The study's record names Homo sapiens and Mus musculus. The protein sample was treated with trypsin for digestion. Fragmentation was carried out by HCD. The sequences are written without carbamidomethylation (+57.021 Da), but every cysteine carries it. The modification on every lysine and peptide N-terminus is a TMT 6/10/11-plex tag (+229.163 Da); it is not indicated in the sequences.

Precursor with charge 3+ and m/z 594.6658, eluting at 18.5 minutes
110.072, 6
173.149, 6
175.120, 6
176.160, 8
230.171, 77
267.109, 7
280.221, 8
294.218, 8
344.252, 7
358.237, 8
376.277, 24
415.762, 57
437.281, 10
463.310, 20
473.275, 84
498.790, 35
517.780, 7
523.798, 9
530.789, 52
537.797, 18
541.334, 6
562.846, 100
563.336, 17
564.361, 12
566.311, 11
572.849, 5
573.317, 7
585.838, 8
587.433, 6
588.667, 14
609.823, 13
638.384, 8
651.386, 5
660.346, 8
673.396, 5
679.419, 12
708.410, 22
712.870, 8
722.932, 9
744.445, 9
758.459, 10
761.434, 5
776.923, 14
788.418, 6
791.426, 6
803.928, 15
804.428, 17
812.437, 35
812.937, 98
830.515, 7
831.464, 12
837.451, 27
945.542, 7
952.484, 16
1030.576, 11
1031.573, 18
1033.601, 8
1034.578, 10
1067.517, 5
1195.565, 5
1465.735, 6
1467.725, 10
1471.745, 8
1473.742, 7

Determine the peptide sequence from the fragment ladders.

Neutral precursor mass: 1780.976 Da, from m/z 594.6658 at charge 3+.

Take water plus a proton (19.018) as the start and read the y series from the C-terminus:
y1 376.277: +357.259 = K(+229.16)
y2 463.310: +87.033 = S
y3 564.361: +101.051 = T
y4 651.386: +87.025 = S
y5 708.410: +57.024 = G
y6 837.451: +129.041 = E
y7 952.484: +115.033 = D
y8 1067.517: +115.033 = D
y9 1195.565: +128.048 = Q
How far from the last y ion to MH+? 586.42 = K(+229.16) with the terminal +229.16

From a start of one proton (1.007), the b ions read from the N-terminal end:
b1 587.433: +586.426 = K(+229.16) with the terminal +229.16
b3 830.515: +243.082 = possibly D + Q, or E + N, or G + W (order not shown)
b4 945.542: +115.027 = D

Assigned peptide KQDDEGSTSK, theoretical mass 1780.978 Da.

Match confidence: very strong
Peaks accounted for: 230.171 tag ion; 294.218 b1++; 376.277 y1; 415.762 b3++; 463.310 y2; 473.275 b4++; 537.797 b5++; 564.361 y3; 566.311 b6++; 587.433 b1; 588.667 precursor-H2O+++; 609.823 b7++; 651.386 y4; 660.346 b8++; 708.410 y5; 830.515 b3; 837.451 y6; 945.542 b4; 952.484 y7; 1067.517 y8; 1195.565 y9